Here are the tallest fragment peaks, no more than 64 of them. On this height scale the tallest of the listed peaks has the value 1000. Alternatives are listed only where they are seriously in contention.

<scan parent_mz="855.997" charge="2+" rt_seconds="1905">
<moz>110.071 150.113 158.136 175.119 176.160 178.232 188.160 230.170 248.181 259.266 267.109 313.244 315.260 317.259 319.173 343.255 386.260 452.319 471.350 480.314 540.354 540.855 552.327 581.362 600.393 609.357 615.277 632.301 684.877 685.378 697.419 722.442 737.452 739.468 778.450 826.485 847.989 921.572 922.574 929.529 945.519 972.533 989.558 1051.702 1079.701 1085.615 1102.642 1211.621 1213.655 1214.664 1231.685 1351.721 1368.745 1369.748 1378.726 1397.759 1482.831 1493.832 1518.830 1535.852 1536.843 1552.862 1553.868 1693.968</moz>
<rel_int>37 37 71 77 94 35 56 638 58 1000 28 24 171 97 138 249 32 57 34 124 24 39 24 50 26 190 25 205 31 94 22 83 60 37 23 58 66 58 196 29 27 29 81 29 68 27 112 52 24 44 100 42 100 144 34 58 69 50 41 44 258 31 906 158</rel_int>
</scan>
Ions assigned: 110.07 [Imm-H], 175.12 [y1], 230.17 [whole tag], 315.26 [a1], 319.17 [y3], 343.26 [b1], 452.32 [a2], 480.31 [b2], 540.35 [b5^2+], 581.36 [a3], 600.39 [internal-ELK[+229.1629]], 609.36 [b3], 615.28 [y6-NH3], 632.30 [y6], 684.88 [y10^2+], 722.44 [b4], 737.45 [internal-HELK[+229.1629]], 972.53 [y7-NH3], 989.56 [y7], 1051.70 [a5], 1079.70 [b5], 1085.62 [y8-NH3], 1102.64 [y8], 1214.66 [y9-NH3], 1231.69 [y9], 1351.72 [y10-NH3], 1368.75 [y10], 1369.75 [y10 isotope]
Sequence: [+229.1629]-LHELK[+229.1629]PSEGSR
Probability correct: 0.99
Formula: C69[13C]8H129N19[15N]2O22
Intensity explained: 43%
Protein's organism: Bacillus subtilis
Neutral mass: 1709.979 Da
Residues whose order the peaks leave open: P6-E8, G9-S10

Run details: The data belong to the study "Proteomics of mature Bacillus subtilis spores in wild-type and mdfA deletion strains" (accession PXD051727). This one is from Bacillus subtilis PY79. The study asks how metabolic differentiation during sporulation, which depends on the mdfA (yjbA) gene, affects the proteome of mature Bacillus subtilis spores. Wild-type and mdfA deletion spores were labelled with two TMT10plex tags (129C and 130N), combined, and split into eight high-pH reversed-phase fractions. The sample: strain: PY79; material: mature spores; extract: high pH reversed-phase peptide fraction; fraction: 5. Digestion was done with trypsin. MS/MS acquired on Orbitrap Fusion.